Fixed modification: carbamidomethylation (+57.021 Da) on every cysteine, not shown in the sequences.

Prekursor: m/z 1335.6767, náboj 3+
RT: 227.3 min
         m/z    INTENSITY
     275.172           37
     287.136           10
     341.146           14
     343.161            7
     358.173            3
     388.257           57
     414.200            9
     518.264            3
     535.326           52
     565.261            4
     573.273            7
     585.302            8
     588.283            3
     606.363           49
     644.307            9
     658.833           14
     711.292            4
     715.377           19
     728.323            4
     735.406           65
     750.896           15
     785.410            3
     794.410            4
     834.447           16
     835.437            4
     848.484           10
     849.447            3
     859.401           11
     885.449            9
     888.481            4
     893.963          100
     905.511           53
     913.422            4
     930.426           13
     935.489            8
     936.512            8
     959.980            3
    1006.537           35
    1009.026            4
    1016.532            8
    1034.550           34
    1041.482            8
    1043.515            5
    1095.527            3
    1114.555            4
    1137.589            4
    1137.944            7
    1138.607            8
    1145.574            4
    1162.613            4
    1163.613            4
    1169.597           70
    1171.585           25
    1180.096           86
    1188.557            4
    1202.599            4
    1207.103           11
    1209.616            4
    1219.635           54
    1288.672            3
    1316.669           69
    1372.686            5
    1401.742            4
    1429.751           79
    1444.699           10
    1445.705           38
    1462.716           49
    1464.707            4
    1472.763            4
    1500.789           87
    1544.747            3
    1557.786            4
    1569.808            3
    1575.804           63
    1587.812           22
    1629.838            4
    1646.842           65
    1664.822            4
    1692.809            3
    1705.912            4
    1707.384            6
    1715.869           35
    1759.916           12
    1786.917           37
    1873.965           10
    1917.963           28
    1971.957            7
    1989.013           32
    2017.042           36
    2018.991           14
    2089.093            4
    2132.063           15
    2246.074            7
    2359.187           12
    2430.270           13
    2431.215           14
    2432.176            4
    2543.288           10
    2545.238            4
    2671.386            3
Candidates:
- (-17.03)-QLPQDLRTAYFLASQAMVDNLALQDGQEGIEAFIQK (prob. 99%)
Molecular formula: C178H278N46O57S; Theoretical neutral mass: 4003.9990 Da; Bond coverage: 29 of 35; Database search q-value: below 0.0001; From protein: Enoyl-CoA hydratase domain-containing protein 3, mitochondrial (Echdc3, Q9D7J9); Residues: 258-293; Organism: Mus musculus; Residues the ladder does not order: Q1-D5, L6-R7, Q35-K36
Peak annotations:
m/z 275.172: y2+
m/z 388.257: y3+
m/z 535.326: y4+
m/z 606.363: y5+
m/z 735.406: y6+
m/z 848.484: y7+
m/z 905.511: y8+
m/z 1034.550: y9+
m/z 1162.613: y10+
m/z 1219.635: y11+
m/z 1462.716: y13+
m/z 1575.804: y14+
m/z 1646.842: y15+
m/z 1759.916: y16+
m/z 1873.965: y17+
m/z 1989.013: y18+
m/z 1145.574: y21++
m/z 1209.616: y22++
m/z 565.261: b5+
m/z 834.447: b7+
m/z 935.489: b8+
m/z 1006.537: b9+
m/z 1169.597: b10+
m/z 585.302: b10++
m/z 1316.669: b11+
m/z 658.833: b11++
m/z 1429.751: b12+
m/z 715.377: b12++
m/z 1500.789: b13+
m/z 750.896: b13++
m/z 1587.812: b14+
m/z 794.410: b14++
m/z 1715.869: b15+
m/z 1786.917: b16+
m/z 893.963: b16++
m/z 1917.963: b17+
m/z 2017.042: b18+
m/z 1009.026: b18++
m/z 2132.063: b19+
m/z 2246.074: b20+
m/z 2359.187: b21+
m/z 1180.096: b21++
m/z 2543.288: b23+
m/z 2671.386: b24+
m/z 888.481: y8-NH3+
m/z 1016.532: y9-H2O+
m/z 1202.599: y11-NH3+
m/z 1444.699: y13-H2O+
m/z 1445.705: y13-NH3+
m/z 1557.786: y14-H2O+
m/z 1629.838: y15-NH3+
m/z 1971.957: y18-NH3+
m/z 1569.808: b14-H2O+
m/z 785.410: b14-H2O++
m/z 849.447: b15-H2O++
m/z 885.449: b16-NH3++
m/z 1114.555: b20-H2O++
m/z 1171.585: b21-NH3++
m/z 1207.103: b22-NH3++
m/z 1288.672: a11+
m/z 287.136: int(ASQ)
m/z 341.146: int(PQD)
m/z 343.161: int(DNL)
m/z 358.173: int(ASQA)
m/z 414.200: int(DNLA)
m/z 1163.613: y10+ iso1

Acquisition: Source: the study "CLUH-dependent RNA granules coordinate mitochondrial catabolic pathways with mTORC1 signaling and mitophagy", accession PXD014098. Taxonomy: Mus musculus. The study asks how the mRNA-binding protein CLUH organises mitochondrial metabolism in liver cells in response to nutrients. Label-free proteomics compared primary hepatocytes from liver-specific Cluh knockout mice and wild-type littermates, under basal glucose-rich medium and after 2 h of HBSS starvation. Experimental condition: material: primary hepatocytes; genotype: liver-specific Cluh knockout. Proteins were digested with trypsin. The instrument in this experiment was Q Exactive; ions were fragmented by HCD.